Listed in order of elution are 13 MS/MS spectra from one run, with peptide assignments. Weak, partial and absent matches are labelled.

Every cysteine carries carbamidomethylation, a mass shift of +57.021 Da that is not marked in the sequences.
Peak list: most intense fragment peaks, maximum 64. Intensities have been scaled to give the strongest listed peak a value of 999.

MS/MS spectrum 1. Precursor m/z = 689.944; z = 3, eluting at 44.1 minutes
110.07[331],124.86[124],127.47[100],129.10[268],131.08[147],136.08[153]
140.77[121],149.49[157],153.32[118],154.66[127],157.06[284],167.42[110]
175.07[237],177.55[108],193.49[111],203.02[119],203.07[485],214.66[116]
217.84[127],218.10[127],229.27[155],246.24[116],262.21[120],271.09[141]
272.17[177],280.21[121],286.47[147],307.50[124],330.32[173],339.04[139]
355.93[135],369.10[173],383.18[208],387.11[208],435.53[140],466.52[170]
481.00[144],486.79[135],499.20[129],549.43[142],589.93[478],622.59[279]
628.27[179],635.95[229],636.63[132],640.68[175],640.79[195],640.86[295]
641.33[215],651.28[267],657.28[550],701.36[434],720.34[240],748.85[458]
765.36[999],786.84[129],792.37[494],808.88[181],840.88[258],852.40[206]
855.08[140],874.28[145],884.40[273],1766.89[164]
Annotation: y(7) (765.36), prec-H3PO4(3+) (657.28), y(15)(2+) (792.37), b(2) (203.07), y(14)(2+) (748.85), y(7)-CH4SO (701.36), imm(H) (110.07), y(17)(3+) (622.59), y(17)-H3PO4(2+) (884.40), y(1)-H2O (129.10), y(6)-NH3 (651.28), y(16)-H2O(2+) (840.88), y(13)(2+) (720.34), a(2) (175.07), y(7)(2+) (383.18), b(4)-H3PO4 (387.11), imm(Y) (136.08)
Assignment: SDS[Phospho]DSGTELGHHPGGPM[Oxidation]YK
Match confidence: 0.80
Close rivals: SDSDS[Phospho]GTELGHHPGGPM[Oxidation]YK (prob. 0.05)
Same sequence; the site is what is uncertain.

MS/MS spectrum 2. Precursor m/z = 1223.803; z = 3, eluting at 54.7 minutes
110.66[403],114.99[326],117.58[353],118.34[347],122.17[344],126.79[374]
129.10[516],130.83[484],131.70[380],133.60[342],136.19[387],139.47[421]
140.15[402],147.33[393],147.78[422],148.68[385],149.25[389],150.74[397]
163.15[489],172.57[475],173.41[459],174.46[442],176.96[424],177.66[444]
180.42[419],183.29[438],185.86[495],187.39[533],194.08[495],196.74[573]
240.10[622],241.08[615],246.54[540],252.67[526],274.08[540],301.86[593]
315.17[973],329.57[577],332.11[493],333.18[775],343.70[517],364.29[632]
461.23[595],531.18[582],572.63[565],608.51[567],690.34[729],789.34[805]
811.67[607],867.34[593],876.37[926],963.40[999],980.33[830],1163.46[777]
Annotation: b(11) (963.40), b(3) (315.17), b(10) (876.37), b(9) (789.34), y(11)-H3PO4 (1163.46), y(3) (333.18), y(7) (690.34), y(4) (461.23), y(1)-H2O (129.10)
Assignment: KEGGGDSSASSPTEEEQEQGEMSACS[Phospho]DEGTAQEGK
Match confidence: 0.55
Close rivals: -

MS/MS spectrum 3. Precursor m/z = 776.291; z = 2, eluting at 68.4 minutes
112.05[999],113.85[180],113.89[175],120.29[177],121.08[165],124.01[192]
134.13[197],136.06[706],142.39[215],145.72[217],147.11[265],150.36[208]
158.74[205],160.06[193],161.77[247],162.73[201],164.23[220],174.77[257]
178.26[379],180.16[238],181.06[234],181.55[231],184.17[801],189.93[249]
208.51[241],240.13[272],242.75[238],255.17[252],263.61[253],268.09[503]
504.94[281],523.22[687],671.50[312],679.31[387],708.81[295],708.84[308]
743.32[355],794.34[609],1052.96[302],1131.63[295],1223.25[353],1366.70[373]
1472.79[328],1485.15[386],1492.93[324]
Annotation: y(4) (523.22), y(7) (794.34), y(6) (679.31), y(1) (147.11)
Assignment: S[Phospho]QSM[Oxidation]DIDGVSCEK
Match confidence: 0.80
Close rivals: SQS[Phospho]M[Oxidation]DIDGVSCEK (prob. 0.10)
Same sequence; the site is what is uncertain.

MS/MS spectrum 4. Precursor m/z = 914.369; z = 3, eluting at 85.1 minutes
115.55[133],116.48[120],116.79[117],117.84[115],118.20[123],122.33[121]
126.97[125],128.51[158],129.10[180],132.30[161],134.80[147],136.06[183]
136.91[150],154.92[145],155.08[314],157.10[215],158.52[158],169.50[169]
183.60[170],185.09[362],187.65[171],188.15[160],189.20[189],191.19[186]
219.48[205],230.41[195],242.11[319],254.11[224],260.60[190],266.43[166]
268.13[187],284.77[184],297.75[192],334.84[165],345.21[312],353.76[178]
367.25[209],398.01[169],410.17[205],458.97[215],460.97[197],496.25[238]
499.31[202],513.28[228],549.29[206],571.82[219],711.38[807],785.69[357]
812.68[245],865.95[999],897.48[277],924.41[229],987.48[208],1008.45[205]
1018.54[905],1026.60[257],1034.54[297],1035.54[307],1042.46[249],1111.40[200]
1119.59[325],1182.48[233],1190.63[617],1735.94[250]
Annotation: y(7) (711.38), b(3)-H3PO4 (242.11), b(2)-H2O (155.08), y(10) 13C (1035.54), y(10) (1034.54), y(9) (897.48), y(5)-NH3 (496.25), y(18)-NH3(2+) (924.41), y(5) (513.28)
Assignment: ATS[Phospho]PSSS[Phospho]VSGDFDDGHHSVPTPGPSR
Match confidence: 0.10
Close rivals: ATS[Phospho]PS[Phospho]SSVSGDFDDGHHSVPTPGPSR (prob. 0.10); ATS[Phospho]PSS[Phospho]SVSGDFDDGHHSVPTPGPSR (prob. 0.05); ATS[Phospho]PSSSVS[Phospho]GDFDDGHHSVPTPGPSR (prob. 0.05)
Same sequence; the site is what is uncertain.

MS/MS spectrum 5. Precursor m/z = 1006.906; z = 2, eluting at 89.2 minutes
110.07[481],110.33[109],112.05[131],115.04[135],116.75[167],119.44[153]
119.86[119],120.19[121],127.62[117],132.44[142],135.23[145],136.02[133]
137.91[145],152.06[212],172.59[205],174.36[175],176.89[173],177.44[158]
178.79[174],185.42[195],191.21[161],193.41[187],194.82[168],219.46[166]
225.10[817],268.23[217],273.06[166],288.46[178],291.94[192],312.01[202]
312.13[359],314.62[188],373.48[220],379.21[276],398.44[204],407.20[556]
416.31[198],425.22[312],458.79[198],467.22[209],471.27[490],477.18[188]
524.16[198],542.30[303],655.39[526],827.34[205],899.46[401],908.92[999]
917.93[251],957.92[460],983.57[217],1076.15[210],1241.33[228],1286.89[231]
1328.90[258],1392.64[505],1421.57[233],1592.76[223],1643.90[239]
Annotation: b(2) (225.10), b(4)-H2O (407.20), y(6) (655.39), y(4) (471.27), imm(H) (110.07), prec-H3PO4(2+) (957.92), y(8) (899.46), b(3) (312.13), b(4) (425.22), y(5) (542.30)
Assignment: HSSLPT[Phospho]ES[Phospho]DEDIAPAQR
Match confidence: 0.85
Close rivals: -
Matched intensity: 32%
Bonds covered: 7 of 16

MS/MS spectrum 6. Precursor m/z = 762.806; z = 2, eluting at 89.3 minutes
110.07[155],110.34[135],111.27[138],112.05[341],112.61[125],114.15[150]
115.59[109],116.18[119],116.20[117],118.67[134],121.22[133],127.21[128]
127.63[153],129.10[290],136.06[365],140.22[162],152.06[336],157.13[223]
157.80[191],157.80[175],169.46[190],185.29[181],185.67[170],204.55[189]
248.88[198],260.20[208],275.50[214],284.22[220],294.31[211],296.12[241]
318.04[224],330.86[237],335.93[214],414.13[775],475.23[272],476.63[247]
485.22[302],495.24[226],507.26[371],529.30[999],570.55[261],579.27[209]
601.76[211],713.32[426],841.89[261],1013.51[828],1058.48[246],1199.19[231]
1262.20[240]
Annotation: y(5) (529.30), y(10) (1013.51), b(5)-H3PO4 (414.13), y(10)(2+) (507.26), int(PGACV) (485.22), y(1)-H2O (129.10), y(2) (260.20)
Assignment: GS[Phospho]DGDPGACVPGDLK
Match confidence: 0.60
Close rivals: -

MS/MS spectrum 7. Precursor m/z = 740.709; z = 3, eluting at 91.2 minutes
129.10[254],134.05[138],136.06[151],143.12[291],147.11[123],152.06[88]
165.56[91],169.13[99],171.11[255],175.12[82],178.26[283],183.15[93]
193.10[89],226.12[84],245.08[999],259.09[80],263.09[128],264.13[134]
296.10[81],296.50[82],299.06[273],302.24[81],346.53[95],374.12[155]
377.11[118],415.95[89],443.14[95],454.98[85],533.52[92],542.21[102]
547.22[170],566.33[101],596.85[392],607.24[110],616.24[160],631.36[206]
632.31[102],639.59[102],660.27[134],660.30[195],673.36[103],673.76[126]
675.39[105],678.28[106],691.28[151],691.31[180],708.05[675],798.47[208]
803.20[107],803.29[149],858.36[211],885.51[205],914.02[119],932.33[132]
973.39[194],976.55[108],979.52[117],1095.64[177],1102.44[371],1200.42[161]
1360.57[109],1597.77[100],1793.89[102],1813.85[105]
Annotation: prec-H3PO4(3+) (708.05), y(12)(2+) (596.85), y(1)-H2O (129.10), y(8) (798.47), y(13)-H3PO4(2+) (631.36), y(9) (885.51), y(11) (1095.64), y(1) (147.11), y(19)-H3PO4(2+) (914.02), int(PSGPVK) (566.33), b(2) (296.10)
Assignment: KS[Phospho]PSGPVKS[Phospho]PPLSPVGTTPVK
Match confidence: 0.80
Close rivals: KS[Phospho]PS[Phospho]GPVKSPPLSPVGTTPVK (prob. 0.10)
Same sequence; the site is what is uncertain.

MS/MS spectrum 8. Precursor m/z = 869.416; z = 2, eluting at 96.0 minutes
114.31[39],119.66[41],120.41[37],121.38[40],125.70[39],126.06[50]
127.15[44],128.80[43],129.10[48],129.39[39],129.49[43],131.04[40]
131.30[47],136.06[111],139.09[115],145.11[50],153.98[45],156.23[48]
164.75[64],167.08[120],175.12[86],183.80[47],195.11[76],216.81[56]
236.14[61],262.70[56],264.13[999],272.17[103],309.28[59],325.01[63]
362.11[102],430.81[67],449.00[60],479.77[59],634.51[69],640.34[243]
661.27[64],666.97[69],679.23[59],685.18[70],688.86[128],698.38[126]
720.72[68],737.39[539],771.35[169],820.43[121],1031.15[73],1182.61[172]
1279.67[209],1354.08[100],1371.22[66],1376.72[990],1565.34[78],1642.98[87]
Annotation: b(3)-H3PO4 (264.13), y(14) (1376.72), y(15)(2+) (737.39), y(13)(2+) (640.34), y(13) (1279.67), y(12) (1182.61), y(14)(2+) (688.86), y(6) (698.38), prec-H3PO4(2+) (820.43), b(2)-H3PO4 (167.08), b(3) (362.11), y(1) (175.12), int(PP) (195.11)
Assignment: S[Phospho]PPPPPASAASPPESLR
Match confidence: 0.90
Close rivals: -
Matched intensity: 60%
Bonds covered: 6 of 16

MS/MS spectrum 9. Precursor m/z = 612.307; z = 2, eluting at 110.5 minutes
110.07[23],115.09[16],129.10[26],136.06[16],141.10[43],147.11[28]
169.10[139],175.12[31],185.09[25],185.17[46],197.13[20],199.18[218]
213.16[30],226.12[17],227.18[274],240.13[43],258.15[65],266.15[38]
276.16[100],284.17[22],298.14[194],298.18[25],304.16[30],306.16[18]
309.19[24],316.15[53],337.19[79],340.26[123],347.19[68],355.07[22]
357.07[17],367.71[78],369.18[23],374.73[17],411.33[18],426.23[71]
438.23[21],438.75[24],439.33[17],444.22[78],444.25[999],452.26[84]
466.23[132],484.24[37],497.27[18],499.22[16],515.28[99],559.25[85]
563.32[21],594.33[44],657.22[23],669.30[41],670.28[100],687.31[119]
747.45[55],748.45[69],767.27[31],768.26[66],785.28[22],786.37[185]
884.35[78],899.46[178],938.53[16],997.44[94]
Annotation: b(2) (227.18), a(2) (199.18), y(7)-H3PO4 (786.37), y(8)-H3PO4 (899.46), b(3) (340.26), y(6)-H3PO4 (687.31), y(8) (997.44), y(5)-H3PO4 (559.25), y(4)-H3PO4 (444.22), y(7) (884.35), y(6)-NH3 (768.26), y(6)-H2O (767.27), y(1) (175.12), y(2) (304.16), y(5) (657.22), y(6) (785.28), prec-H3PO4(2+) (563.32), a(4) (411.33), b(4) (439.33), y(8)(2+) (499.22)
Assignment: LLLVQDAS[Phospho]ER
Match confidence: 0.99
Close rivals: -
Matched intensity: 35%
Bonds covered: 6 of 9

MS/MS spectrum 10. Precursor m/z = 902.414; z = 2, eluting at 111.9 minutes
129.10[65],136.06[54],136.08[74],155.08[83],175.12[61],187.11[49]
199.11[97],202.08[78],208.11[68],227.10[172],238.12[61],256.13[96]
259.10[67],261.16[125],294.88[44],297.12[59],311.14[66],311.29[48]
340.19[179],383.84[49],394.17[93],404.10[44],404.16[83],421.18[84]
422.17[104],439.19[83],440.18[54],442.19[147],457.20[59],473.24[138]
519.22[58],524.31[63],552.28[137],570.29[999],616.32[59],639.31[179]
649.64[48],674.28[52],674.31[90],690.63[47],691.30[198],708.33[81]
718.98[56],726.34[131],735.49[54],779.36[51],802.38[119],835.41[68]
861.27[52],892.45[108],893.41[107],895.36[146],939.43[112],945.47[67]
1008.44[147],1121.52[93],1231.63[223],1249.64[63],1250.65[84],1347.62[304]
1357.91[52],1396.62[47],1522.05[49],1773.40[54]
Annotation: y(5) (570.29), y(12) (1347.62), y(6)-H3PO4 (639.31), int(PEL) (340.19), int(PE) (227.10), y(9) (1008.44), y(8) (895.36), y(4) (473.24), y(5)-H2O (552.28), y(7)-H3PO4 (726.34), y(2) (261.16), prec-H2O(2+) (893.41), int(PT) (199.11), int(GPT) (256.13), y(10) (1121.52), y(12)(2+) (674.31), y(12)-H3PO4 13C (1250.65), int(GP) (155.08), b(5)-H2O (439.19), b(2) (202.08), b(3) (259.10), y(1)-H2O (129.10), int(PELLA) (524.31), y(12)-H3PO4 (1249.64), int(GPT-H2O) (238.12), b(5) (457.20), b(5)-NH3 (440.18), b(8)-NH3 (779.36)
Assignment: SNGPTPELLASS[Phospho]PPDNK
Match confidence: 0.98
Close rivals: -
Matched intensity: 59%
Bonds covered: 9 of 16

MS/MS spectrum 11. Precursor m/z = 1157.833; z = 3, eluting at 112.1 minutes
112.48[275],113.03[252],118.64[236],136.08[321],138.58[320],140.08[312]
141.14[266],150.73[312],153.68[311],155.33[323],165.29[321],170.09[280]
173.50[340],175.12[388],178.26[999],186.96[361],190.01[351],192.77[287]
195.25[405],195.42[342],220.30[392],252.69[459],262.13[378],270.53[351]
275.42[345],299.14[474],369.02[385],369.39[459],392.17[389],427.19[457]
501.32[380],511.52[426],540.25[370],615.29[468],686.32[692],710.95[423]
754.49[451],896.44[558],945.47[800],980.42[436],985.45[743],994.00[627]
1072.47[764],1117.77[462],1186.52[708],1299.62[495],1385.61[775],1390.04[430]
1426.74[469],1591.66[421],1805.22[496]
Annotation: y(17) (1385.61), y(14) (1072.47), y(13) (985.45), y(15) (1186.52), y(8) (686.32), y(21)(2+) (896.44), y(7)-H2O(2+) (299.14), y(7) (615.29), y(4)-NH3 (427.19), y(1) (175.12), y(6)-H2O (540.25), imm(Y) (136.08)
Assignment: YY[Phospho]SEGESAGGGSSSSPPPPLVAQNSGGGGAAGGGPGDR
Match confidence: 0.30
Close rivals: YYSEGESAGGGSSSS[Phospho]PPPPLVAQNSGGGGAAGGGPGDR (prob. 0.10); YYSEGES[Phospho]AGGGSSSSPPPPLVAQNSGGGGAAGGGPGDR (prob. 0.05)
Same sequence; the site is what is uncertain.

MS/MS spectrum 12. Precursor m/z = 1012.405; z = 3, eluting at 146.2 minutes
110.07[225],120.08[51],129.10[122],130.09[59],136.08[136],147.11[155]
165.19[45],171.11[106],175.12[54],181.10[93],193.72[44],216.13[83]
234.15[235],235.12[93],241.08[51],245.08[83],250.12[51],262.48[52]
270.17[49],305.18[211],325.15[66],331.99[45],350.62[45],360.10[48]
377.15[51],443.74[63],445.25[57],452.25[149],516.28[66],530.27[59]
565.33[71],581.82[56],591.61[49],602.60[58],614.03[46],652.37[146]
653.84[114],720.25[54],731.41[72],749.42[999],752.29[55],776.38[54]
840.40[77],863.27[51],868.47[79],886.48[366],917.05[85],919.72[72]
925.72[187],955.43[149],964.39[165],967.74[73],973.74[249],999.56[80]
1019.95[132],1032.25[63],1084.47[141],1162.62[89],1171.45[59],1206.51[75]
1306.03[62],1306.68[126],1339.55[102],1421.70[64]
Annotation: y(7) (749.42), y(8) (886.48), y(2) (234.15), imm(H) (110.07), y(3) (305.18), y(25)(3+) (964.39), y(1) (147.11), y(4) (452.25), y(17)(2+) (955.43), y(6) (652.37), y(19)(2+) (1084.47), imm(Y) (136.08), y(18)(2+) (1019.95), y(12) (1306.68), y(1)-H2O (129.10), y(12)(2+) (653.84), int(HP) (235.12), y(10) (1162.62), int(ED) (245.08), y(2)-H2O (216.13), y(9) (999.56), y(8)-H2O (868.47), y(15)(2+) (840.40), y(7)-H2O (731.41), y(5) (565.33), b(4)-H2O (325.15), int(PSLFA) (516.28), y(13) (1421.70), y(8)(2+) (443.74), y(1)-NH3 (130.09), int(PSLF) (445.25), y(10)(2+) (581.82), imm(F) (120.08), int(EDD) (360.10)
Assignment: SGPTS[Phospho]DNEEEDDEEDGSYLHPSLFASK
Match confidence: 0.55
Close rivals: SGPT[Phospho]SDNEEEDDEEDGSYLHPSLFASK (prob. 0.40); S[Phospho]GPTSDNEEEDDEEDGSYLHPSLFASK (prob. 0.05)
Same sequence; the site is what is uncertain.

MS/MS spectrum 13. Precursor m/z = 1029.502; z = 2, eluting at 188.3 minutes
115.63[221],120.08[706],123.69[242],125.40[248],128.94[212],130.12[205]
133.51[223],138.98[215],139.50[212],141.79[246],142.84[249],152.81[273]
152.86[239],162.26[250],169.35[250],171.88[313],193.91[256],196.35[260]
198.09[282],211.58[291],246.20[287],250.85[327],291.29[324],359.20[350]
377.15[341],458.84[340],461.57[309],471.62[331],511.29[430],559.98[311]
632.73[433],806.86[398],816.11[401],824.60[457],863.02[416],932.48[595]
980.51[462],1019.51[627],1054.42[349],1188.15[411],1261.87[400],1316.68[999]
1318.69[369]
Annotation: y(13) (1316.68), imm(F) (120.08), y(10) (1019.51), y(9) (932.48), prec-H3PO4(2+) (980.51), y(3) (359.20)
Assignment: LFSLS[Phospho]NPSLSTTNLSGPSR
Match confidence: 0.35
Close rivals: LFS[Phospho]LSNPSLSTTNLSGPSR (prob. 0.20)
Same sequence; the site is what is uncertain.

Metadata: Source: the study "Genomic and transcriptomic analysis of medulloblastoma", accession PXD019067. In terms of species, the sample is from Mus musculus. The study asks how loss of the nuclear-envelope phosphatase CTDNEP1 drives MYC-amplified medulloblastoma. Label-free phosphoproteomics compared primary cerebellar neural progenitor cells from Ctdnep1 conditional knockout mice with control mice to find candidate CTDNEP1 substrates. Experimental condition: material: cerebellar neural progenitor cells (primary culture); extract: phosphopeptides. The proteins had been digested by trypsin. Spectra from LTQ Orbitrap Elite.